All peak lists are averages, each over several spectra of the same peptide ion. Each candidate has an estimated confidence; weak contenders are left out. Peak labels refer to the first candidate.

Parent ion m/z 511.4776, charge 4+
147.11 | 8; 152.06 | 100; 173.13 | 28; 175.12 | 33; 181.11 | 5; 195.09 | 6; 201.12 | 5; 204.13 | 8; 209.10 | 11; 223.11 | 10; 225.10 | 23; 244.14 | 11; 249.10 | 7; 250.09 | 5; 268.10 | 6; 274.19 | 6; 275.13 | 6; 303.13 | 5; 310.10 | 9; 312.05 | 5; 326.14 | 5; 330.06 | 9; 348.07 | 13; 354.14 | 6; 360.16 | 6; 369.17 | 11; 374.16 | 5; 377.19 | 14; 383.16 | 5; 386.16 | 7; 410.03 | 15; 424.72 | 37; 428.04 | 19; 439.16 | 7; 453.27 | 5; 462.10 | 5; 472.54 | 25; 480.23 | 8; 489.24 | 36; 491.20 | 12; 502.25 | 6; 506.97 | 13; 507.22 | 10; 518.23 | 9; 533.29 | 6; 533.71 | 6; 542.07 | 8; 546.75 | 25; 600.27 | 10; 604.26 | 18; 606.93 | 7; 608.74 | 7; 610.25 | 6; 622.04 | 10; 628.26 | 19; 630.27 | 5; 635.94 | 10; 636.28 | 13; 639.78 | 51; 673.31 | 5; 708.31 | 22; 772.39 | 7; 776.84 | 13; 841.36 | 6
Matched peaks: 424.72 [y7^2+]; 489.24 [y8^2+ +E]; 546.75 [y9^2+ +D]; 604.26 [y10^2+ +D]; 639.78 [y11^2+ +A]; 708.31 [y12^2+ +H]; 472.54 [y12^3+]; 776.84 [y13^2+ +H]; 518.23 [y13^3+]; 841.36 [y14^2+ +E]; 606.93 [y15^3+ +H]; 635.94 [y16^3+ +S]; 225.10 [b2 +HS]; 491.20 [b4 +HE]; 628.26 [b5 +H]; 383.16 [b6^2+ +H]; 533.71 [b9^2+ +ADD]; 480.23 [y8-18^2+]; 610.25 [b5-18]; 374.16 [b6-18^2+]; 506.97 [precursor-18^4+]; 507.22 [precursor-17^4+]; 181.11 [internal HA-28]; 209.10 [internal HA]; 275.13 [internal HH]; 354.14 [internal SHE]; 439.16 [internal HADD]; 636.28 [y16^3+ M+1]
Best hit: HSHEHHADDEPC(cam)VVRFA
P(correct): 0.99
Protein match: Glutamate--tRNA ligase (gltX, P04805) | Taxon: Escherichia coli

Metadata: Source species: Escherichia coli. The fragmentation method was HCD.